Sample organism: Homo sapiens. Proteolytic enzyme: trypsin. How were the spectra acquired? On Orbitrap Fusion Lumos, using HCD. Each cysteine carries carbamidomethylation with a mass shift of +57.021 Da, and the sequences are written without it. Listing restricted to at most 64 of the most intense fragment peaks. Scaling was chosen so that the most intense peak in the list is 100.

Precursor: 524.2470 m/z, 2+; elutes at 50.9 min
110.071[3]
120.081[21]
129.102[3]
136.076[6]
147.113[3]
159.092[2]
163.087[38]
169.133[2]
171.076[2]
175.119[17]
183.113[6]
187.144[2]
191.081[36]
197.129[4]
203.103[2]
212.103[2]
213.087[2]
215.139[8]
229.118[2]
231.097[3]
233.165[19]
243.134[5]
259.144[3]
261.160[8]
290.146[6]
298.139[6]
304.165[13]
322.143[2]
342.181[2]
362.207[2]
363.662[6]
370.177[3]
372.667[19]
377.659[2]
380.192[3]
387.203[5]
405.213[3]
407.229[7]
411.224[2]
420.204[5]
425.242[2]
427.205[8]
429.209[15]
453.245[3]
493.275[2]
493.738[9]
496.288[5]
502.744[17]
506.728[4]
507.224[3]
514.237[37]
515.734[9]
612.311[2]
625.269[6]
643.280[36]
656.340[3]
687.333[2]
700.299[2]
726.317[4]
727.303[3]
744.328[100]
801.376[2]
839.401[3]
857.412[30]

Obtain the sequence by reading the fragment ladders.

The neutral mass is 1046.479 Da for the 2+ precursor at m/z 524.2470.

y ions, from the C-terminus, starting at water plus a proton (19.018):
y1 175.119: +156.101 = R
y2 290.146: +115.027 = D
y3 427.205: +137.059 = H
y4 514.237: +87.032 = S
y5 643.280: +129.043 = E
y6 744.328: +101.048 = T
y7 857.412: +113.084 = L/I
Gap between the last y ion and the whole peptide (MH+): 190.07 = F with the terminal +43.01

With a proton (1.007) as the starting point, the b ladder from the N-terminus reads:
b1 191.081: +190.074 = F with the terminal +43.01
b2 304.165: +113.084 = L/I
b3 405.213: +101.048 = T

Peptide: (+43.01)-FLTESHDR | calculated mass: 1046.478 Da. The steps do not tell L from I, so the letters chosen there are not shown by the ladders.

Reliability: 85%
Peak assignments:
  175.119 y1
  290.146 y2
  427.205 y3
  514.237 y4
  643.280 y5
  322.143 y5²⁺
  744.328 y6
  372.667 y6²⁺
  857.412 y7
  429.209 y7²⁺
  191.081 b1
  304.165 b2
  405.213 b3
  625.269 y5-H2O
  726.317 y6-H2O
  727.303 y6-NH3
  363.662 y6-H2O²⁺
  839.401 y7-H2O
  420.204 y7-H2O²⁺
  387.203 b3-H2O
  163.087 a1
  515.734 precursor-NH3²⁺
  187.144 internal LT-CO
  197.129 internal LT-H2O
  203.103 internal TE-CO
  213.087 internal TE-H2O
  215.139 internal LT
  231.097 internal TE
  110.071 immonium H
  120.081 immonium F